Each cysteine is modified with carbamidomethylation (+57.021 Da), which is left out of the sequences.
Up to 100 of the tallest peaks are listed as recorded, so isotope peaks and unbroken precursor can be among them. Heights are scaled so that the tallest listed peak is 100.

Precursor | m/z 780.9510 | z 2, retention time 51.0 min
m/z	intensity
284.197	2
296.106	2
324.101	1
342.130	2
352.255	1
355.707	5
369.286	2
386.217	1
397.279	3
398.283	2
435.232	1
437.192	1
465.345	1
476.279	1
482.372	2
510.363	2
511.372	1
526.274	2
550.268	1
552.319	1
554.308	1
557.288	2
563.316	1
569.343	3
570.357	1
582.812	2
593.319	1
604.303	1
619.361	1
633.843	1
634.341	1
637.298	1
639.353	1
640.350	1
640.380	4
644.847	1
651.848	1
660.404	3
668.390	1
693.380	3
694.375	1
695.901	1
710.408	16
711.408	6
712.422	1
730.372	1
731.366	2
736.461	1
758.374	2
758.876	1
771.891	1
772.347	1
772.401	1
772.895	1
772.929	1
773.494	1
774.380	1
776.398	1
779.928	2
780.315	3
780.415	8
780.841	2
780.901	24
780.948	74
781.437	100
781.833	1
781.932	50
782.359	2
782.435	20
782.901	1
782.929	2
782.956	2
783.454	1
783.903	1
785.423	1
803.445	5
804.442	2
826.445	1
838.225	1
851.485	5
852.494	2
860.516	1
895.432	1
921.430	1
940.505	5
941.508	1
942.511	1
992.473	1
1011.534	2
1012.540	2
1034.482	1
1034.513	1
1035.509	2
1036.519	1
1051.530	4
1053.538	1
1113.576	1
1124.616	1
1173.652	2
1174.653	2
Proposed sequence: LGILLPEDPARPNR
ID confidence: 0.99
PTMs: none
Mass error: +5.8 ppm
Matched intensity: 30%
Cleavages seen: 7 of 13
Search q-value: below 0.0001
Peak assignments: 386.217 y3, 710.408 y6, 1051.530 y9, 526.274 y9++, 582.812 y10++, 639.353 y11++, 695.901 y12++, 284.197 b3, 397.279 b4, 510.363 b5, 736.461 b7, 851.485 b8, 693.380 y6-NH3, 1034.513 y9-NH3, 369.286 a4, 482.372 a5, 780.948 p++, 342.130 PED internal, 711.408 y6 iso1, 852.494 b8 iso1

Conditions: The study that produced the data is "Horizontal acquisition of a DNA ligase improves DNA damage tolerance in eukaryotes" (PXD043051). Source organism: Adineta vaga. The sample: material: whole animal soluble protein extract. The proteins had been digested by trypsin. Mass spectrometer: timsTOF Pro.